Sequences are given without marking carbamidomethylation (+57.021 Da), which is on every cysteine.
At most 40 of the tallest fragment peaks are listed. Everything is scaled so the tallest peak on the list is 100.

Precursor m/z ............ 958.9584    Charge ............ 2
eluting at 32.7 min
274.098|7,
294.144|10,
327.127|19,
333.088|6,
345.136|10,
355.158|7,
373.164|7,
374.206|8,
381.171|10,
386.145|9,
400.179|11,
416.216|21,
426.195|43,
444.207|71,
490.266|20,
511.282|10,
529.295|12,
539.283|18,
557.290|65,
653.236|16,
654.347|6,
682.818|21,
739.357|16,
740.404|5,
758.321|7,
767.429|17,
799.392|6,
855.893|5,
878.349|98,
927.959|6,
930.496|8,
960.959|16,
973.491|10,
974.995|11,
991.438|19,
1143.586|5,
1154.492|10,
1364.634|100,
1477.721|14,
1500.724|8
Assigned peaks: y2 (294.144); y4 (490.266)
Ranked matches:
* AGFSETFLNEM(ox)IAPVM(ox)K 60%

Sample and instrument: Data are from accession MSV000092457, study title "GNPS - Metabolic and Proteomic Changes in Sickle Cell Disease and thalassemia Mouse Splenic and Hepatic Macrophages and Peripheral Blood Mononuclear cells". Sampled organism(s): Mus musculus. Sample details: material: spleen macrophages; health: beta-thalassemia; genotype: Hbbth3/+ (heterozygous beta1/beta2 globin deletion). Cleaved with trypsin. Acquisition was done on timsTOF Pro 2.